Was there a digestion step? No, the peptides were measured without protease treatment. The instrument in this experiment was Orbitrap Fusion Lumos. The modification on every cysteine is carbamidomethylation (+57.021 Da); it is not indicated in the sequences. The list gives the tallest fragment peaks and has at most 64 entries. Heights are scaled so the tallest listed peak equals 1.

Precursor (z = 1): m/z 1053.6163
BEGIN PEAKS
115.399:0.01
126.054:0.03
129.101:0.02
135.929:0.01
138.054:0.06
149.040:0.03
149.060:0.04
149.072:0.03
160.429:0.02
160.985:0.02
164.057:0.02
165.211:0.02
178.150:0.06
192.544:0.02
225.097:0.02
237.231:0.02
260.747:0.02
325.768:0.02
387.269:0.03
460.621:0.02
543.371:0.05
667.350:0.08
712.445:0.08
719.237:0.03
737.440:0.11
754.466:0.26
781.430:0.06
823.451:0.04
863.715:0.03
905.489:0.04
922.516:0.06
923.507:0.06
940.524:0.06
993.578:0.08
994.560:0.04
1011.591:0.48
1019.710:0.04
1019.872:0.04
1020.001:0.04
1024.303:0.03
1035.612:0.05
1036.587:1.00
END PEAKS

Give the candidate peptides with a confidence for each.
VAEPNRRVL (confidence 99%)

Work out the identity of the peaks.
- 387.269: y3
- 543.371: y4
- 667.350: b6
- 737.440: y6-17
- 754.466: y6
- 823.451: b7
- 905.489: b8-17
- 922.516: b8
- 1035.612: prec-18
- 1036.587: prec-17